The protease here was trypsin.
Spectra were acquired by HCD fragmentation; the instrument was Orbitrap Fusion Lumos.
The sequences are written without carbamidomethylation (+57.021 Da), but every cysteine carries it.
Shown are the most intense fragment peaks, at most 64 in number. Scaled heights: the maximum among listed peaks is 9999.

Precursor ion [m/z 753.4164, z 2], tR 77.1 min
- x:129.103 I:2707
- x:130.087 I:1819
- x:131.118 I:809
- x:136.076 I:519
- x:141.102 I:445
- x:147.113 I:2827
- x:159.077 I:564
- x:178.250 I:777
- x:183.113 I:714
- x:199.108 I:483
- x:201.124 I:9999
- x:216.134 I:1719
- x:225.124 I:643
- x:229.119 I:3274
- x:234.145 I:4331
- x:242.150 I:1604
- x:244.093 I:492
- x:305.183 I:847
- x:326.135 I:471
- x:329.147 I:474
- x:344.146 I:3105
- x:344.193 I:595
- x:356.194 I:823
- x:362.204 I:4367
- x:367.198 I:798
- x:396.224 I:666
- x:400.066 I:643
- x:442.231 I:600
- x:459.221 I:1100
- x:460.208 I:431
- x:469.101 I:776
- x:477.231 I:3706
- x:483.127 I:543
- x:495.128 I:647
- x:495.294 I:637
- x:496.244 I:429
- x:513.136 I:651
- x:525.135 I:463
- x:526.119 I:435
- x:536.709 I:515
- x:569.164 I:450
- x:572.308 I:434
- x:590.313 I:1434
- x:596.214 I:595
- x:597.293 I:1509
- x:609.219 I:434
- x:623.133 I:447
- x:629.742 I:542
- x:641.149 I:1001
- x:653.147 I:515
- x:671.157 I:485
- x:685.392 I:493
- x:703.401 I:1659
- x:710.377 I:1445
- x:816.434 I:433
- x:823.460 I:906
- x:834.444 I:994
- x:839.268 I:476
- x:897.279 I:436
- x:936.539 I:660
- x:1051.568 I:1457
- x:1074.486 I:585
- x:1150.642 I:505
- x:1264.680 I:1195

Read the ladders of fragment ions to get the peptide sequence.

The 2+ precursor ion, m/z 753.4164, has neutral mass 1504.818 Da.

The y-ion series, read from the C-terminus, with a start of 19.018 (water plus a proton):
y1 147.113: +128.095 = K
y3 367.198: +220.085 = a gap that fits G + Y (order open)
y4 496.244: +129.046 = E
y5 597.293: +101.049 = T
y6 710.377: +113.084 = L/I
y7 823.460: +113.083 = L/I
y8 936.539: +113.079 = L/I
y9 1051.568: +115.029 = D
y10 1150.642: +99.074 = V
y11 1264.680: +114.038 = N
Step from the final y ion to the whole peptide (MH+): 241.15 = a gap that fits L/I + Q (order open)

The b-ion series, read from the N-terminus, with a start of 1.007 (one proton):
b2 242.150: +241.143 = a gap that fits L/I + Q (order open)
b3 356.194: +114.044 = N

The steps fix [241.143 Da]NVDLLLTE[220.085 Da]K, where a mass stands for residues that they leave open. L = Leu or Ile.

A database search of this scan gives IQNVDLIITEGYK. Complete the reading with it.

Gap 241.143 -> IQ (241.143)
Gap 220.085 -> GY (220.085)
Calculated mass 1504.814 Da; observed 1504.818 Da.

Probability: 99%
Fragment matches: 147.113: y1, 367.198: y3, 496.244: y4, 597.293: y5, 710.377: y6, 823.460: y7, 936.539: y8, 1051.568: y9, 1150.642: y10, 1264.680: y11, 242.150: b2, 356.194: b3, 129.103: y1-H2O, 130.087: y1-NH3, 225.124: b2-NH3, 329.147: internal NVD, 442.231: internal NVDL, 136.076: imm. Y